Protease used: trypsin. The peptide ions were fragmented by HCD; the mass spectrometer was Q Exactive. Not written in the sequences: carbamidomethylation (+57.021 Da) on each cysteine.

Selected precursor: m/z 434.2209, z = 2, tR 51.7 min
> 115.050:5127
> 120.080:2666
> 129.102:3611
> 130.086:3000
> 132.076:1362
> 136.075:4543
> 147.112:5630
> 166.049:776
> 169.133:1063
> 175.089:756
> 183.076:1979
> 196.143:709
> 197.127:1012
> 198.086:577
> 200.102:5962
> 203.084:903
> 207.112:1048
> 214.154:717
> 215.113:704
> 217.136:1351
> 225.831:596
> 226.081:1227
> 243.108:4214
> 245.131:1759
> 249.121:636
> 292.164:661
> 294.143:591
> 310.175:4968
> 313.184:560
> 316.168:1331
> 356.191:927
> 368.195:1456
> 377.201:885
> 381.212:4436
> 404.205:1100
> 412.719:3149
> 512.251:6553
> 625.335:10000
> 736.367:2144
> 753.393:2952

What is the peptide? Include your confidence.
[+43.0058]-AQIMAYK
Certainty: highly likely, 85%
Not ruled out: anything else (less likely, 15%)

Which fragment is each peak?
115.05 = b1 | 129.10 = y1-H2O | 130.09 = y1-NH3 | 136.08 = Imm-Y | 147.11 = y1 | 175.09 = MA-CO internal | 203.08 = MA internal | 215.11 = a2 | 217.14 = IM-CO internal | 226.08 = b2-NH3 | 243.11 = b2 | 245.13 = IM internal | 292.16 = y2-H2O | 310.18 = y2 | 316.17 = IMA internal | 356.19 = b3 | 377.20 = y6 2+ | 381.21 = y3 | 512.25 = y4 | 625.34 = y5 | 736.37 = y6-NH3 | 753.39 = y6

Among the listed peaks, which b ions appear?
b1, b2 and b3.

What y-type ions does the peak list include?
y1, y2, y3, y4, y5 and y6.

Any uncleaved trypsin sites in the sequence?
None present.

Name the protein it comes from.
SWI/SNF-related matrix-associated actin-dependent regulator of chromatin subfamily A member 4 (SMARCA4, P51532), residues 182 to 188.